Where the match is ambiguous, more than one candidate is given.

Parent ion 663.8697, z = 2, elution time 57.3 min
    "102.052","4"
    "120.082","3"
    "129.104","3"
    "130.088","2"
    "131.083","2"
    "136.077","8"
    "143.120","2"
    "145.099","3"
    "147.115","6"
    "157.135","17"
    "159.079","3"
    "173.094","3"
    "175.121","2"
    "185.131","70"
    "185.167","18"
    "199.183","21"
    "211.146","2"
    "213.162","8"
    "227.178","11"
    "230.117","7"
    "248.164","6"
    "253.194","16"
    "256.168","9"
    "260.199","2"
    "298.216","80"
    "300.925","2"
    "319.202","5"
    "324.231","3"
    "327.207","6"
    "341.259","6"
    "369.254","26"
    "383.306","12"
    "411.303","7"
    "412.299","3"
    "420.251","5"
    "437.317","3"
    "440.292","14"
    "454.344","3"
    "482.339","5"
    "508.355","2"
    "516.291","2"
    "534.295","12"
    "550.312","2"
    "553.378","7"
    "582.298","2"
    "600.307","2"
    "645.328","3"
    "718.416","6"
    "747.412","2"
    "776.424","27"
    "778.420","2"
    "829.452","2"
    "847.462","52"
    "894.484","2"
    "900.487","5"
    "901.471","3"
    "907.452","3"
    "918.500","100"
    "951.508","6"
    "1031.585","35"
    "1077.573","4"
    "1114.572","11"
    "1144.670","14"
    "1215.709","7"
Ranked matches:
  VIYGFNEMLLK	90%
Elemental formula: C63H99N13O16S
Calculated mass: 1325.7053 Da
Error: +14.7 ppm
Intensity explained: 10%
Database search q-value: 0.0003
Species: Leuconostoc gelidum
Precursor neutral mass: 1325.725 Da
Identified fragments:
y1 147.115
y2 260.199
y6 747.412
y7 894.484
y8 951.508
y9 1114.572
b2 213.162
y1-H2O 129.104
y1-NH3 130.088
a2 185.167
imm(F) 120.082
imm(Y) 136.077

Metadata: Conditions of this sample: material: bacterial cells; medium: meat simulation medium; time: exponential growth phase. Protease used: trypsin. The mass spectrometer used was Q Exactive HF-X, with HCD as the fragmentation method.